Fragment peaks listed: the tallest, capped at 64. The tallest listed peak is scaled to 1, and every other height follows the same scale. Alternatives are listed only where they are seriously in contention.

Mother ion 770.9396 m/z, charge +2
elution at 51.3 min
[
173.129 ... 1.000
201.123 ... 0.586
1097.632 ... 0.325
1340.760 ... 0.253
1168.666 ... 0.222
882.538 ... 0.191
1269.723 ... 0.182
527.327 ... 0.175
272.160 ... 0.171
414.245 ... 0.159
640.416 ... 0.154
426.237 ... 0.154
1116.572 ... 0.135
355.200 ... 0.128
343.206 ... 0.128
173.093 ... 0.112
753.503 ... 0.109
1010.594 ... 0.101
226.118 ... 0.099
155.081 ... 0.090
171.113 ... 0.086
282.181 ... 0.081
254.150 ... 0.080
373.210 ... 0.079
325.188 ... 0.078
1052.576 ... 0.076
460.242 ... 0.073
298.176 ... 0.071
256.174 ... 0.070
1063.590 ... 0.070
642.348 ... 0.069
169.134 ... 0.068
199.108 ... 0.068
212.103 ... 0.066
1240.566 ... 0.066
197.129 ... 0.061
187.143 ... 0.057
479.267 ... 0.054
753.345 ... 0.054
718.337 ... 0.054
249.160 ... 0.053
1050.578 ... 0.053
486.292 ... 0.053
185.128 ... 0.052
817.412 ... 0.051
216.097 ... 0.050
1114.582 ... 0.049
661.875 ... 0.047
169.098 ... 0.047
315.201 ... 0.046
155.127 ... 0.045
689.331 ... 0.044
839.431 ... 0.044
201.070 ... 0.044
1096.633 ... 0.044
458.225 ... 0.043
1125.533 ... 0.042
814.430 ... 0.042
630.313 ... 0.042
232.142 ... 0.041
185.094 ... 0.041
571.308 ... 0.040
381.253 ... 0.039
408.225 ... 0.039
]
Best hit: TVATASQEIIIASTK[+8.0142]
Estimated probability: 99%
Formula: C60[13C]6H117N15[15N]2O24
Share of listed intensity explained: 69%
Backbone bonds with an ion: 13 of 14
Order not shown by the fragments: T1-V2
What each peak is:
155.127	y1+
256.174	y2+
343.206	y3+
414.245	y4+
527.327	y5+
640.416	y6+
753.503	y7+
882.538	y8+
1010.594	y9+
1097.632	y10+
1168.666	y11+
1269.723	y12+
1340.760	y13+
201.123	b2+
272.160	b3+
373.210	b4+
661.875	y13-H2O++
254.150	b3-H2O+
355.200	b4-H2O+
426.237	b5-H2O+
173.129	a2+
155.081	internal AT-H2O
171.113	internal VA
173.093	internal AT
185.128	internal IA
216.097	internal SQ
458.225	internal SQEI

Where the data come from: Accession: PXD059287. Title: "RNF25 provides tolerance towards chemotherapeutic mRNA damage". Species: Homo sapiens. The sample: strain: HAP1; material: cells; dose: 5 µM; time: 4 hours; extract: diGly (ubiquitin remnant) peptide enrichment. The digestion used trypsin. Recorded with HCD fragmentation (instrument: Q Exactive Plus).